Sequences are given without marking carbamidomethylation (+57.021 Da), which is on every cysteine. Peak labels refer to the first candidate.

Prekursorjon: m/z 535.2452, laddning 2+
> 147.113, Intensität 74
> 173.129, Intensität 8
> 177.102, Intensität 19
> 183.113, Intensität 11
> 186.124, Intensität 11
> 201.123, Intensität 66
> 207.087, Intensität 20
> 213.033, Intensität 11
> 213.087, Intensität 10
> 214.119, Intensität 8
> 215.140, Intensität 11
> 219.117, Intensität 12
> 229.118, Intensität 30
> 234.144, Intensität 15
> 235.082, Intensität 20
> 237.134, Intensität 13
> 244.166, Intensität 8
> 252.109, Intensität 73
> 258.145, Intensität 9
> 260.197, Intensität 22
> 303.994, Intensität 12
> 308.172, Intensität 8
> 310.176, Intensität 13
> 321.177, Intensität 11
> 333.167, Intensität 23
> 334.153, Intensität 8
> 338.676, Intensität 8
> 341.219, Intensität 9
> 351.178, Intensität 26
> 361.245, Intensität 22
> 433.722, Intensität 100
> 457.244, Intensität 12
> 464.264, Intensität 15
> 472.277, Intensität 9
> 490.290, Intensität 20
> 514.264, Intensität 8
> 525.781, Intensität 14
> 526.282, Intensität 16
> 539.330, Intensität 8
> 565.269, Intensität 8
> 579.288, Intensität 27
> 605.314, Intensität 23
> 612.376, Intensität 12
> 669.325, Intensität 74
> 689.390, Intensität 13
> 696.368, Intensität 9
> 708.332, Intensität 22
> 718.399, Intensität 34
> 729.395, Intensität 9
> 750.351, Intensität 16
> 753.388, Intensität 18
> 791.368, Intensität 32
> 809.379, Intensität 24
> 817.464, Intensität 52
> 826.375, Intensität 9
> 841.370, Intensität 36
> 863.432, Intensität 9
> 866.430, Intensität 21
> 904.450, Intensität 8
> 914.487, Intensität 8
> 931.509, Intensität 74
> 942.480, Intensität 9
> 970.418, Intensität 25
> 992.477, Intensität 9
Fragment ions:
147.113: y1
310.176: y2
457.244: y3
669.325: y5
841.370: y7
970.418: y8
229.118: b2
201.123: a2
258.145: a3
Peptide candidates:
1. VEGDPDFYK [very strong]
Modifications: none
Chemical formula: C49H68N10O17
Theoretical neutral mass: 1068.4764 Da
Precursor error: -0.5 ppm
Intensity explained: 25%
From protein: Spondin-1 (SPON1, Q9GLX9)

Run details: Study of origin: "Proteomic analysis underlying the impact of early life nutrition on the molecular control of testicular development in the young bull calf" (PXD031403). Derived from Bos taurus. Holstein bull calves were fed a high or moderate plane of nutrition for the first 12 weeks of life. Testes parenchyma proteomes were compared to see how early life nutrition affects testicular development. Sample details: material: testes parenchyma. The proteins underwent trypsin digestion. Fragment spectra were generated by HCD and measured on Q Exactive.